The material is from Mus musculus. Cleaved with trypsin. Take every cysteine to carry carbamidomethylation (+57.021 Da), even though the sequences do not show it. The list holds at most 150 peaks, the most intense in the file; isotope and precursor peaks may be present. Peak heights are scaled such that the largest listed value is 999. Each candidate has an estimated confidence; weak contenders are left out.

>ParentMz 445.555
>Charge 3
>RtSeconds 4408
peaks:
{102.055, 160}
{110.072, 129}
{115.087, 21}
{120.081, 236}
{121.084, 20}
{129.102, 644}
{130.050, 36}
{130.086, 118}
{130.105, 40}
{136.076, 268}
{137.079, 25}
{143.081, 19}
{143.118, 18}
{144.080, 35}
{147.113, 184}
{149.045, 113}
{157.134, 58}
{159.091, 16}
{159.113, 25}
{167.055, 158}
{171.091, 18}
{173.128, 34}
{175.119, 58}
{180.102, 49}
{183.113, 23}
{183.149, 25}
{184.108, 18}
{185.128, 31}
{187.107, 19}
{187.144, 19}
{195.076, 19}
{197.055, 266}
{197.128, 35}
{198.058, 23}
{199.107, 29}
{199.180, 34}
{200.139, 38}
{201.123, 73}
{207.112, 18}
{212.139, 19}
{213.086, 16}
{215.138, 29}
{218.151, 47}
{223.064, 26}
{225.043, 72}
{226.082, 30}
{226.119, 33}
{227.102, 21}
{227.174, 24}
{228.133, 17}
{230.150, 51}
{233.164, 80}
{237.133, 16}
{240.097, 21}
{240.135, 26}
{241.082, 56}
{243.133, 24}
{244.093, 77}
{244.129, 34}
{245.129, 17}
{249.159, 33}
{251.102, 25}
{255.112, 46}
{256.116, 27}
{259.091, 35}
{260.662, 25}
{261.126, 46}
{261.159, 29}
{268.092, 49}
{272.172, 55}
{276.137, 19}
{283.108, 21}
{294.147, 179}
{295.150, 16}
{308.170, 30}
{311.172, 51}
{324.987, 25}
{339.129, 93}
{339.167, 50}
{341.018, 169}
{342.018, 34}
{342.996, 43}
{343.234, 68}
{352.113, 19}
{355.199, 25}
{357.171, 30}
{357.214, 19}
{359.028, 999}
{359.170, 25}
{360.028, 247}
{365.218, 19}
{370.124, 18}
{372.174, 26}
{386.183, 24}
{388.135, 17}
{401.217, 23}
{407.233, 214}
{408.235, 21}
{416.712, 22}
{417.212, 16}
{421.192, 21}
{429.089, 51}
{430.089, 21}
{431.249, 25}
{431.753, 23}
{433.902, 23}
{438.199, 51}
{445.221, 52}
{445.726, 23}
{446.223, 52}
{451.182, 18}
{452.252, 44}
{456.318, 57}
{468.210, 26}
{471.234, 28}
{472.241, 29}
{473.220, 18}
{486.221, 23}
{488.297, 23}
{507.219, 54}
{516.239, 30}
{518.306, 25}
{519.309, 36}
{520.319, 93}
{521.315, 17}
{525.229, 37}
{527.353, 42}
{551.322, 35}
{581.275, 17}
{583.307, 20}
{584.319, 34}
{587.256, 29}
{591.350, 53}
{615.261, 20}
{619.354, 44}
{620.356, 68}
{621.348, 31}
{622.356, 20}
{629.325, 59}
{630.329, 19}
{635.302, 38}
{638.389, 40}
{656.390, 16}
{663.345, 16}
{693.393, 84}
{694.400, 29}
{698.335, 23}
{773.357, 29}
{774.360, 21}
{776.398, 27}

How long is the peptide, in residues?
Residues: 11.

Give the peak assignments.
a1+ 102.055
y1-H2O+ 129.102
y1-NH3+ 130.086
y1-H2O+ iso1 130.105
y1+ 147.113
b2-H2O+ 226.082
y2-CH4SO+ 230.150
b2+ 244.093
y4++ 260.662
y2-H2O+ 276.137
y2+ 294.147
y2+ iso1 295.150
b3-H2O+ 339.167
y3-CH4SO+ 343.234
b3+ 357.171
y3+ 407.233
y3+ iso1 408.235
y7-NH3++ 416.712
y7-NH3++ iso1 417.212
y4-CH4SO+ 456.318
b4-H2O+ 468.210
b4+ 486.221
y4+ 520.319
y5-CH4SO+ 527.353
y5+ 591.350
b5+ 615.261

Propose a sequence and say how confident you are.
ENLEEEAIIM(ox)K (0.99)
Apparently also in the isolation window: VHAYIISYLKK [z=3] - b2+ 237.133, b3+ 308.170, b4+ 471.234, b5+ 584.319, y5+ 638.389